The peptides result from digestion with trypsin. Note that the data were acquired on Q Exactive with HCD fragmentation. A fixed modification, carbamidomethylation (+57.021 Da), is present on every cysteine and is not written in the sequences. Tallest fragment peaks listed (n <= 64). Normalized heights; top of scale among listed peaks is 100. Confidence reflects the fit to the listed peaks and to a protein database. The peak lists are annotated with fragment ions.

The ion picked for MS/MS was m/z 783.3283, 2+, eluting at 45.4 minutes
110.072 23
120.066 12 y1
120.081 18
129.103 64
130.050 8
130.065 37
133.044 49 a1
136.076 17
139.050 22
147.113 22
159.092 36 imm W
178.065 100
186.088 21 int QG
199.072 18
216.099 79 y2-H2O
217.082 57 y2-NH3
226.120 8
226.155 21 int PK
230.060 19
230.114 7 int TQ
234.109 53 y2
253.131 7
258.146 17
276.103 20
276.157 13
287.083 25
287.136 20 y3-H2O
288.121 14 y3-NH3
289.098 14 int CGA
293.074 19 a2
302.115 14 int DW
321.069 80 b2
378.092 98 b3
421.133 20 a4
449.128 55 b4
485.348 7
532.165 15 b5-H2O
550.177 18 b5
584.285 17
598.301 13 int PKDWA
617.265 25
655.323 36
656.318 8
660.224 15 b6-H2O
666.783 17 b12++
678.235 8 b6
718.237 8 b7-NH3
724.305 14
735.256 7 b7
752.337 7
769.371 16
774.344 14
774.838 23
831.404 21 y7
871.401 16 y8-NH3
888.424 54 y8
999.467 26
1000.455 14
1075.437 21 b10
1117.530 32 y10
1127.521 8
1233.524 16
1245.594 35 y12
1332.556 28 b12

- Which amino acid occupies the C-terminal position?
  That is threonine (T).

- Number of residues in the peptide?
  The peptide has 14 residues.

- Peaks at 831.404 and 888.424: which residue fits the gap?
  A residue mass of 57.021, that of glycine (G), matches the observed gap of 57.020.

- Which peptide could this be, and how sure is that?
  1. CCGATQGPKDWANT [99%]

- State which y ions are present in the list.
  y1, y2, y7, y8, y10 and y12.

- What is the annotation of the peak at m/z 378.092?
  The peak at m/z 378.092 is b3: the first 3 residues (CCG), charge 1+.

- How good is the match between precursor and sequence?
  Calculated m/z 783.3272 implies an error of +1.4 ppm.